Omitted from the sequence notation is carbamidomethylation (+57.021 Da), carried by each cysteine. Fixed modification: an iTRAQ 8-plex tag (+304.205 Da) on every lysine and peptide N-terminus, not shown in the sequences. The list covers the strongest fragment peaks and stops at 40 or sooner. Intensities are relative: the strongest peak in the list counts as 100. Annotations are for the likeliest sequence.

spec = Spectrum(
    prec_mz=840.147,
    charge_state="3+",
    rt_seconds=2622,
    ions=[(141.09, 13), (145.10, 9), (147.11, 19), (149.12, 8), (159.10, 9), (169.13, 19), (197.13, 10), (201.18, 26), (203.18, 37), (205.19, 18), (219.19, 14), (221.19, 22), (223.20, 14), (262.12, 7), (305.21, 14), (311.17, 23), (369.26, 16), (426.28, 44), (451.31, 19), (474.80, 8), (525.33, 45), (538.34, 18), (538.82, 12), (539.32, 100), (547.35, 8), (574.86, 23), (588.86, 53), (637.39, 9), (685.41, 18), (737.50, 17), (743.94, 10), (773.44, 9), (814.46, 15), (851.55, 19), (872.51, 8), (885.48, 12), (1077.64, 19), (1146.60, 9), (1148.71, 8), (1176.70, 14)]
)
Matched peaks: y1 (451.31), y2 (538.34), y3 (685.41), y4 (814.46), y5 (885.48), y7 (1146.60), b1 (737.50), b1^2+ (369.26), b2 (851.55), b2^2+ (426.28), b3^2+ (474.80), b4 (1077.64), b4^2+ (539.32), b5 (1176.70), b5^2+ (588.86), b6^2+ (637.39), b8^2+ (743.94), a5 (1148.71), int NF (262.12), int PVN (311.17), tag ion (305.21)
Peptide matches: {"KNPEVPVNFAEFSK": "99%"}
Elemental formula: C95[13C]21H184N27[15N]3O31
Cleavages seen: 13 of 13

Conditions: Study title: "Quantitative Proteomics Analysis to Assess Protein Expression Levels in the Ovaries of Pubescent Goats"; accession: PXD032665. Material from Capra hircus was analysed. The sample: strain: Anhui white goat; material: ovary; itraq mix: prepubertal and pubertal ovaries. Proteins were digested with trypsin. These spectra were measured on Q Exactive HF.